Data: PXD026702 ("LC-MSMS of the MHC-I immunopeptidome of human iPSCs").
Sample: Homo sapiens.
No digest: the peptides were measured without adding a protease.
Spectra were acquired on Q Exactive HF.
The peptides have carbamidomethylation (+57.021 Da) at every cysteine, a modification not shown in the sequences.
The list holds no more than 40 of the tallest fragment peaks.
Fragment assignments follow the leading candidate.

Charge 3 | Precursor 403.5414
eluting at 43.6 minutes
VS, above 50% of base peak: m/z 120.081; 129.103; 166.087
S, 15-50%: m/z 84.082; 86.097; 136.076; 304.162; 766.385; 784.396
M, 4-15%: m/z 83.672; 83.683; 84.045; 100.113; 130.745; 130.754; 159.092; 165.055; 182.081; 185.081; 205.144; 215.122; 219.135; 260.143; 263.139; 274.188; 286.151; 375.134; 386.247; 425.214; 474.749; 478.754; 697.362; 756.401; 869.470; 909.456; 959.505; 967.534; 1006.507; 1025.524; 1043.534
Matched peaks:
y1	166.087
b2	260.143
b7	869.470
b8(2+)	478.754
b9	1043.534
b9-H2O	1025.524
int(PEVRQS)	697.362
immonium E-H2O	84.045
immonium K-NH3	84.082
immonium F	120.081
Putative peptide: KMPEVRQSSF, probability 90%
Molecular formula: C52H85N15O16S; Mass error: +0.4 ppm; Backbone bonds with an ion: 4 of 9; From protein: Transportin-1 (TNPO1, Q92973); Location: 687-696; Protein's organism: Homo sapiens; Stretches of unproven order: K1-M2, P3-Q7